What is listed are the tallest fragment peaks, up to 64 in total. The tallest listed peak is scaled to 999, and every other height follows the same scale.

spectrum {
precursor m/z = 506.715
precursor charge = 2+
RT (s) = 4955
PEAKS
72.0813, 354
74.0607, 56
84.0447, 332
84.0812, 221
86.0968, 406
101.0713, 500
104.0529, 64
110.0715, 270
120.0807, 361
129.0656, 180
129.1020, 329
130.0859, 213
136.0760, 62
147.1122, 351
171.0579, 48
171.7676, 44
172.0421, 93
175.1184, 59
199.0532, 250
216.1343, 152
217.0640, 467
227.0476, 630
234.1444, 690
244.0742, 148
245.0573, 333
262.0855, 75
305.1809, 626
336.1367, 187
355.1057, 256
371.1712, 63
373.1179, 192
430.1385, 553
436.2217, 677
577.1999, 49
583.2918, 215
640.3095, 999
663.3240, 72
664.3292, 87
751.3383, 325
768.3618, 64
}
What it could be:
1. C[Pyro-carbamidomethyl]TQGFMASK	favoured
Measured neutral mass: 1011.415 Da
Matched peaks:
| m/z | ion |
|---|---|
| 74.0607 | imm. T |
| 84.0447 | imm. Q-NH3 |
| 84.0812 | imm. K-NH3 |
| 101.0713 | imm. Q |
| 104.0529 | imm. M |
| 120.0807 | imm. F |
| 129.1020 | y1-H2O |
| 130.0859 | y1-NH3 |
| 147.1122 | y1 |
| 216.1343 | y2-H2O |
| 217.0640 | a2 |
| 227.0476 | b2-H2O |
| 234.1444 | y2 |
| 245.0573 | b2 |
| 305.1809 | y3 |
| 336.1367 | internal GFM |
| 355.1057 | b3-H2O |
| 373.1179 | b3 |
| 430.1385 | b4 |
| 436.2217 | y4 |
| 577.1999 | b5 |
| 583.2918 | y5 |
| 640.3095 | y6 |
| 751.3383 | y7-NH3 |
| 768.3618 | y7 |

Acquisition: The sample was digested using trypsin. Note that the instrument was Q Exactive Plus.